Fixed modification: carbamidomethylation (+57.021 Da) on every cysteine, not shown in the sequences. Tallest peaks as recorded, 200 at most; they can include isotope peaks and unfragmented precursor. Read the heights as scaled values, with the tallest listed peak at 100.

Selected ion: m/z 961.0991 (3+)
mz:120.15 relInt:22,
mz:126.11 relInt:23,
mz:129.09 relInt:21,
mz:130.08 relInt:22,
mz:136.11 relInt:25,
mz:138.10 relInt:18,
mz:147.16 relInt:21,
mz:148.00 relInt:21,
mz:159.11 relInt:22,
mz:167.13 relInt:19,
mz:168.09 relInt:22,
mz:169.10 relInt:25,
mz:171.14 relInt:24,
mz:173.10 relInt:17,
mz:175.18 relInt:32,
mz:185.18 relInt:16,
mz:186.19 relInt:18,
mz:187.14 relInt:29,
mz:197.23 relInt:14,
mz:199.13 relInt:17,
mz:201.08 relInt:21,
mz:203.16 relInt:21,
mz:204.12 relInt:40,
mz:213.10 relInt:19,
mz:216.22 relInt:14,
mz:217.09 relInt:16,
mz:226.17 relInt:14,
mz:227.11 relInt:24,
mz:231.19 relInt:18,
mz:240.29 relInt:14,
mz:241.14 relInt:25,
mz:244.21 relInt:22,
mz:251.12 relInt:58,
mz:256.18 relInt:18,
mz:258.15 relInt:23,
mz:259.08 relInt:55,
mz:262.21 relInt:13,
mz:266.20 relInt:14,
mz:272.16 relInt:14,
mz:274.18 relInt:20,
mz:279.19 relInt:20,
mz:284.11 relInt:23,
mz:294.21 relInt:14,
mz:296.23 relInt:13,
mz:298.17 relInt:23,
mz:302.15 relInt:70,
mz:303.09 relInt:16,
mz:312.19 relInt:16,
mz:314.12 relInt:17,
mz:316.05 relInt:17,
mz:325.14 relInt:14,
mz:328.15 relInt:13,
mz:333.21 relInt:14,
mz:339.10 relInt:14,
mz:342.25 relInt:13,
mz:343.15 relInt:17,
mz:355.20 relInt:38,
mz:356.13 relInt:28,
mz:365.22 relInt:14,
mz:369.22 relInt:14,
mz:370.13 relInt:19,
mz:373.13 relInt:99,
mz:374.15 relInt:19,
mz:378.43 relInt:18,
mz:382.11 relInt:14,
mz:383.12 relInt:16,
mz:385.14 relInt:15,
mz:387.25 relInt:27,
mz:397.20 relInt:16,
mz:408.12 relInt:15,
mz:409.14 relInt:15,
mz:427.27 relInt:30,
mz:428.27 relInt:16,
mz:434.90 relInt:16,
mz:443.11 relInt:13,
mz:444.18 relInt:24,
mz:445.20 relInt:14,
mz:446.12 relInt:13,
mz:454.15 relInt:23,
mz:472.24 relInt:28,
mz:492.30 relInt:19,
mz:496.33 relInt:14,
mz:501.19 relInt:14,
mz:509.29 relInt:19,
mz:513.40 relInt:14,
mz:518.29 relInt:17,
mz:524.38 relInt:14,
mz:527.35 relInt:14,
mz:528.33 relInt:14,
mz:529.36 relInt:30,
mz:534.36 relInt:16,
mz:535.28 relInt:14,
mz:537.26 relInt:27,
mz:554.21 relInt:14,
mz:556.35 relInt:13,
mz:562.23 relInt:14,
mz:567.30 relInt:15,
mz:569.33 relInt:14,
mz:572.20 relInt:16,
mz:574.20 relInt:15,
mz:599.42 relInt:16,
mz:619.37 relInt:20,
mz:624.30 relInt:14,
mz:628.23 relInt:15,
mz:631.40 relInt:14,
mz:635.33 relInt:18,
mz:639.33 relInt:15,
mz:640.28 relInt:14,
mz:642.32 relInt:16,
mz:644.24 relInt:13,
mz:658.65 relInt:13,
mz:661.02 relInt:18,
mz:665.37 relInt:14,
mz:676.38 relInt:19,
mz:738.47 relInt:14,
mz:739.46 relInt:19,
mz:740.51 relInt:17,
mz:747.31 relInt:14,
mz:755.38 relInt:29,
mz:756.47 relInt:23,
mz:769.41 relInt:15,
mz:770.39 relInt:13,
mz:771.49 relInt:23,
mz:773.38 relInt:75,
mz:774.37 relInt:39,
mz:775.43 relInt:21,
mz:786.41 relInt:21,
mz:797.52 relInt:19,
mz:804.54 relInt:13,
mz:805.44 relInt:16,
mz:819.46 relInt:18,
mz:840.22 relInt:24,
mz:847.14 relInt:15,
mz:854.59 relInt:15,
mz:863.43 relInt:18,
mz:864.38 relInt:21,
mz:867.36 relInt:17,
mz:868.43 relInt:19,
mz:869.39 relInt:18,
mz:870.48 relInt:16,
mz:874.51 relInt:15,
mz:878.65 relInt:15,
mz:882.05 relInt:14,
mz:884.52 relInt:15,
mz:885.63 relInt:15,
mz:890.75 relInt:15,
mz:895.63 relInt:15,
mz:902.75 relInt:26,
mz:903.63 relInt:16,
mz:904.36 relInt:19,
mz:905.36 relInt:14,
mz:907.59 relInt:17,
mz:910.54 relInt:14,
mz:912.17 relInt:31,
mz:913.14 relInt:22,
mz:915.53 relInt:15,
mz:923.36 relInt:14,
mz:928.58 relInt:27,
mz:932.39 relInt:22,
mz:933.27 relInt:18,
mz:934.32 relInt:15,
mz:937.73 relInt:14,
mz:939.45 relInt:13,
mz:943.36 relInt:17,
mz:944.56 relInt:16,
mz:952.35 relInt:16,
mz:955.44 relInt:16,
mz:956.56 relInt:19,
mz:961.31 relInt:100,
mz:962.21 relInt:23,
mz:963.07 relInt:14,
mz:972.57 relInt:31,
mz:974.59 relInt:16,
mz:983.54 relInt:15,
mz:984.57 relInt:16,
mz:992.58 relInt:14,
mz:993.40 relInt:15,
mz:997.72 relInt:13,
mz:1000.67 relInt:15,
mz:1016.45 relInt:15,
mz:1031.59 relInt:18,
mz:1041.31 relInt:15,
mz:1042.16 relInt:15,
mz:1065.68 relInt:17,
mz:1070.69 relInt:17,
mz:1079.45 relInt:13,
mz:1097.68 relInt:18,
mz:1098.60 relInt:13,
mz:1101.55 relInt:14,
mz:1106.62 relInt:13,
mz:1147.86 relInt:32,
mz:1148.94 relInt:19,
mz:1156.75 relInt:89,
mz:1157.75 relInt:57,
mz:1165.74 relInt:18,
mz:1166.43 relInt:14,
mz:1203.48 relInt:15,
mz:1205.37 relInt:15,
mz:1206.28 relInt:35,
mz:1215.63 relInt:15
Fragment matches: y1 +R 175.18; y2 +S 262.21; y3 +A 333.21; y6 +GGA 518.29; y7 +T 619.37; y8 +G 676.38; y9 +P 773.38; b3 +SDV 302.15; b4 +A 373.13; b5 +V 472.24; b6 +P 569.33; b8 +LT(+79.97) 863.43; b3-18 284.11; b4-18 355.20; a3 274.18; y23-98^2 or y22^2 1156.75; imm. Y 136.11; b4+i 374.15; y9+i 774.37
Rank 1: SDVAVPLT(+79.97)LHGYSDLDSEEPGTGGAASR (confidence 0.45); else SDVAVPLTLHGYS(+79.97)DLDSEEPGTGGAASR (confidence 0.25); else SDVAVPLTLHGYSDLDS(+79.97)EEPGTGGAASR (confidence 0.25)
The site of the modification is ambiguous.
Protein match: MAP6 domain-containing protein 1 (MAP6D1, Q9H9H5)
Protein positions: 22-49
Organism: Homo sapiens

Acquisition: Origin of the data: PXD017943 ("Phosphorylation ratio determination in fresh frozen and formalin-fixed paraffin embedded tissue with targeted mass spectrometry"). Derived from Homo sapiens. The sample: material: fresh frozen brain tissue; clinical group: normal brain. The instrument used was Orbitrap Fusion Lumos. Fragment m/z values are accurate only to about 0.5.